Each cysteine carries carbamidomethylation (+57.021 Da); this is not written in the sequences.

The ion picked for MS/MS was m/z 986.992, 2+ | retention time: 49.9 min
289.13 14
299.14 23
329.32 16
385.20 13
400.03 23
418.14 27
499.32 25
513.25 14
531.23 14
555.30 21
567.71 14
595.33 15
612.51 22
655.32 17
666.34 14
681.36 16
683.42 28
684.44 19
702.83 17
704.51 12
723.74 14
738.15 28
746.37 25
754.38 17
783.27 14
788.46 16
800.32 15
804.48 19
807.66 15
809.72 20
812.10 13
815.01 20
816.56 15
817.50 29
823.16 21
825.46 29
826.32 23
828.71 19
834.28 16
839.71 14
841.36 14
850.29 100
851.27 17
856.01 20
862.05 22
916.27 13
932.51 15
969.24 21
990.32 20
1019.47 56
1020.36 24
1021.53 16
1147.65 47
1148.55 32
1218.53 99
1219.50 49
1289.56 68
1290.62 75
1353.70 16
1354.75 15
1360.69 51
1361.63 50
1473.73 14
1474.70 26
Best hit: VAEAELAAAQSDASQIENR
Assignment confidence: probable, 90%
Modified residues: none
Theoretical neutral mass: 1971.9498 Da
Explained intensity: 41%
Marked peaks: 289.13: y2 +NR, 418.14: y3 +E, 531.23: y4 +I, 746.37: y6 +SQ, 817.50: y7 +A, 932.51: y8 +D, 1019.47: y9 +S, 1147.65: y10 +Q, 1218.53: y11 +A, 1289.56: y12 +A, 1360.69: y13 +A, 1473.73: y14 +L, 513.25: y4-H2O, 800.32: y7-NH3, 595.33: b6-H2O, 666.34: b7-H2O, 1020.36: y9 isotope, 1148.55: y10 isotope, 1219.50: y11 isotope, 1361.63: y13 isotope

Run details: Protease: trypsin. Spectra were acquired by HCD fragmentation; the instrument was Orbitrap Fusion. Fragments were measured at unit resolution, so match them within 0.5 m/z.